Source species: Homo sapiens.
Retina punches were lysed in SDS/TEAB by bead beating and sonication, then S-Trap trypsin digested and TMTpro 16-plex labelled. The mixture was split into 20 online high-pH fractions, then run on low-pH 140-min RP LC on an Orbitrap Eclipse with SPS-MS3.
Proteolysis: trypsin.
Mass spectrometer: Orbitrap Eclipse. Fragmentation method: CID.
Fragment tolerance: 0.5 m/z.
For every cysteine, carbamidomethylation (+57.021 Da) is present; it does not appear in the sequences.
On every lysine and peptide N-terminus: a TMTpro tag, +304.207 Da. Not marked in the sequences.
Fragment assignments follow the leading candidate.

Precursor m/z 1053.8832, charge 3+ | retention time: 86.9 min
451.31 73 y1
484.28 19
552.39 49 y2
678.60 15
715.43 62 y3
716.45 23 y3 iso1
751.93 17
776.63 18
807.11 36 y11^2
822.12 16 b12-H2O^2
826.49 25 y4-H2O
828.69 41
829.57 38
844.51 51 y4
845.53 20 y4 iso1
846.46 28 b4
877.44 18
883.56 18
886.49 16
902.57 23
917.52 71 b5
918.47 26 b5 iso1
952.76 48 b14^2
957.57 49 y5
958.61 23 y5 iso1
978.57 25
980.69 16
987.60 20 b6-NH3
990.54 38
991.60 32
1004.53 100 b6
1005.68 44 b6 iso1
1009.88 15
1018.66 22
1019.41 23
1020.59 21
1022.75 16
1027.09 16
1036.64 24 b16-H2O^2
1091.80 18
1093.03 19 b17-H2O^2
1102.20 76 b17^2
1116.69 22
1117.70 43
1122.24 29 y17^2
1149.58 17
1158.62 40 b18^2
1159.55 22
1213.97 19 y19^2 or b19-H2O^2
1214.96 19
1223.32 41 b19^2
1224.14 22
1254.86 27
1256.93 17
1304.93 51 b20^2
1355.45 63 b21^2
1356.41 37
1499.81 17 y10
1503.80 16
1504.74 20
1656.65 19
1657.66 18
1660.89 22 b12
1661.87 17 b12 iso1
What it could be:
* QWNLASPSEETLNEGEILEYTK 99%
Modifications: only the fixed ones
Calculated mass: 3158.6269 Da
Error: +0.3 ppm
Bonds covered: 11 of 21
Protein: Calmodulin-regulated spectrin-associated protein 2 (CAMSAP2, Q08AD1)
Species: Homo sapiens
Neutral mass: 3158.628 Da
Residues the ladder does not order: Q1-L4, P7-T11, N13-E14, G15-I17